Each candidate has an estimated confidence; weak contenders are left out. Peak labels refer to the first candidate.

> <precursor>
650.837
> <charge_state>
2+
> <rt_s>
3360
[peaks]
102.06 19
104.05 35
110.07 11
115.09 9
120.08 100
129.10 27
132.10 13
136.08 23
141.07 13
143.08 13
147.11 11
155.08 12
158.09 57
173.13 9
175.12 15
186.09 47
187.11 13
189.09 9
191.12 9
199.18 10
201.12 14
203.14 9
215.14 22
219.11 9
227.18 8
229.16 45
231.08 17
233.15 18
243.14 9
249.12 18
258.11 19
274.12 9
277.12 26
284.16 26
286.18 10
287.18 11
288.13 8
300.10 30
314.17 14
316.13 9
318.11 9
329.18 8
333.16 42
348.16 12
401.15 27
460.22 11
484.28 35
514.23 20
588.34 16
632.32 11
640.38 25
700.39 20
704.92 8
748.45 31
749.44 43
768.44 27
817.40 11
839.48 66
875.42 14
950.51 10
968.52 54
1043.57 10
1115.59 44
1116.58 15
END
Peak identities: 132.10: y1; 203.14: y2; 484.28: y5; 640.38: y6; 768.44: y7; 839.48: y8; 968.52: y9; 1115.59: y10; 186.09: b2; 333.16: b3; 817.40: b7; 950.51: y9-H2O; 316.13: b3-NH3; 158.09: a2; 191.12: int(AF-CO); 219.11: int(AF); 249.12: int(FE-CO); 277.12: int(FE); 348.16: int(AFE); 102.06: immonium E; 120.08: immonium F
First choice: NAFEAQRPPSAL
ID confidence: 99%
Molecular formula: C57H89N17O18 | Theoretical neutral mass: 1299.6571 Da | Share of listed intensity explained: 47% | Observed mass: 1299.659 Da | Residues the ladder does not order: N1-A2, P8-S10

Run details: The sample comes from Marchantia polymorpha. The sample was digested using trypsin. Data were collected with HCD fragmentation on Q Exactive.